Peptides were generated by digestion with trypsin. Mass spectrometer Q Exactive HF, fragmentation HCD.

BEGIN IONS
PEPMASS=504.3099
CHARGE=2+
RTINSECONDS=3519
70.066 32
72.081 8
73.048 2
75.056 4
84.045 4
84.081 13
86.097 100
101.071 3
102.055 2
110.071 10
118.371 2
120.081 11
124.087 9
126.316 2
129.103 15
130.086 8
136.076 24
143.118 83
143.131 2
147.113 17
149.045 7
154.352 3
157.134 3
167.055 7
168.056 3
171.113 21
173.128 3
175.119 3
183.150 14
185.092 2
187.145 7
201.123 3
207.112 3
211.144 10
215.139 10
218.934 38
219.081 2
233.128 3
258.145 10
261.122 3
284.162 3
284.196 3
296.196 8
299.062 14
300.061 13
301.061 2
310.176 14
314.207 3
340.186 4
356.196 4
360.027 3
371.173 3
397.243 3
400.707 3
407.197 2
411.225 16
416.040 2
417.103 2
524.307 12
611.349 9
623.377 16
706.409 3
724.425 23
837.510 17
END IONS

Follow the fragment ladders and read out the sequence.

Precursor (2+) at m/z 504.3099: neutral mass 1006.605 Da.

In the y series, reading runs from the C-terminus and begins at water plus a proton (19.018):
y1 147.113: +128.095 = K
y2 310.176: +163.063 = Y
y3 411.225: +101.049 = T
y4 524.307: +113.082 = L/I
y5 623.377: +99.070 = V
y6 724.425: +101.048 = T
y7 837.510: +113.085 = L/I
Interval from the last y ion to the full peptide (MH+): 170.10 = a gap that could be A + V, or G + L/I

b series, N-terminal end first, starting from the mass of a proton (1.007):
b2 171.113: +170.106 = a gap that could be A + V, or G + L/I
b3 284.196: +113.083 = L/I

So far the sequence reads {170.106}LTVLTYK, with masses in place of the unread parts. L stands for leucine or isoleucine, which have the same mass.

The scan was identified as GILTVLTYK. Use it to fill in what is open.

170.106 Da is GI, whose residues add up to 170.106.
Its calculated mass is 1006.606 Da, and the precursor gives 1006.605.

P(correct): 99%
Peak assignments: 72.081 -> Imm-V; 84.081 -> Imm-K-NH3; 86.097 -> Imm-L/I; 129.103 -> y1-H2O; 130.086 -> y1-NH3; 136.076 -> Imm-Y; 143.118 -> a2; 147.113 -> y1; 171.113 -> b2; 173.128 -> TV-CO internal; 187.145 -> LT-CO internal; 201.123 -> TV internal; 215.139 -> LT internal; 284.196 -> b3; 296.196 -> LTV-H2O internal; 310.176 -> y2; 314.207 -> LTV internal; 411.225 -> y3; 524.307 -> y4; 623.377 -> y5; 706.409 -> y6-H2O; 724.425 -> y6; 837.510 -> y7